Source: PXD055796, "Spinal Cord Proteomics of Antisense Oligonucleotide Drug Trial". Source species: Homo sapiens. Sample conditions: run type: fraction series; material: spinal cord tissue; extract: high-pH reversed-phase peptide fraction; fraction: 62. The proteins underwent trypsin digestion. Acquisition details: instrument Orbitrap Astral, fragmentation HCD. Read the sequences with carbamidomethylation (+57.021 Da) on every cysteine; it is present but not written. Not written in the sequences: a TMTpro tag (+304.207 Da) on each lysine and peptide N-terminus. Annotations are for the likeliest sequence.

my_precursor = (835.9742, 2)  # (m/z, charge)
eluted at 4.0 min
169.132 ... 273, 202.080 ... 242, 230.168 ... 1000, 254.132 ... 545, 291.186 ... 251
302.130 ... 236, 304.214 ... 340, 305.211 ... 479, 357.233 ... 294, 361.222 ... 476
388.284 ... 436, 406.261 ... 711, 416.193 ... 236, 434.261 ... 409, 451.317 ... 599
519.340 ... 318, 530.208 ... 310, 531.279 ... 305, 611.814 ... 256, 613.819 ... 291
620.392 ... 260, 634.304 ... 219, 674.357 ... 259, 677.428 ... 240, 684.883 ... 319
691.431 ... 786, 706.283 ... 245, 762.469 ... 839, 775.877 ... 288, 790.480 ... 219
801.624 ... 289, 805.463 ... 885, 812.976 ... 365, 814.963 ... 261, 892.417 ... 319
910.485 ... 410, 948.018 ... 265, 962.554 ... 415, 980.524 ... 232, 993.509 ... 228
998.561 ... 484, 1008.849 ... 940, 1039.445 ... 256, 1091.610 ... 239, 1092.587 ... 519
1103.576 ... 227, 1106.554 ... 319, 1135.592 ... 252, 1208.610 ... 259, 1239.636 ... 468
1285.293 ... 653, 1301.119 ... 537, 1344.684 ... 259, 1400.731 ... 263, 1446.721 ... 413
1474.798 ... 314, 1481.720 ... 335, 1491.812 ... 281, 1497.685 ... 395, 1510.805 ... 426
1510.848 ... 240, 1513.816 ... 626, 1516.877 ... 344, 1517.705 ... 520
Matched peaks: [(451.317, "y(1)"), (980.524, "y(6)"), (406.261, "b(1)"), (519.340, "b(2)"), (620.392, "b(3)"), (691.431, "b(4)"), (762.469, "b(5)"), (962.554, "b(7)"), (1091.610, "b(8)"), (1135.592, "y(8)-NH3")]
Putative peptide: TLTAAAEEEK
Confidence in the match: 99%
Elemental formula: C60[13C]14H125N13[15N]4O25; Precursor error: -2.7 ppm; Explained intensity: 19%; Bond coverage: 8 of 9; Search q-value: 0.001; Source protein: A-kinase anchor protein 12 (AKAP12, Q02952); Protein positions: 1420-1429; Neutral mass: 1669.934 Da; Cleavage: one end was not made by the enzyme; Stretches of unproven order: A6-E7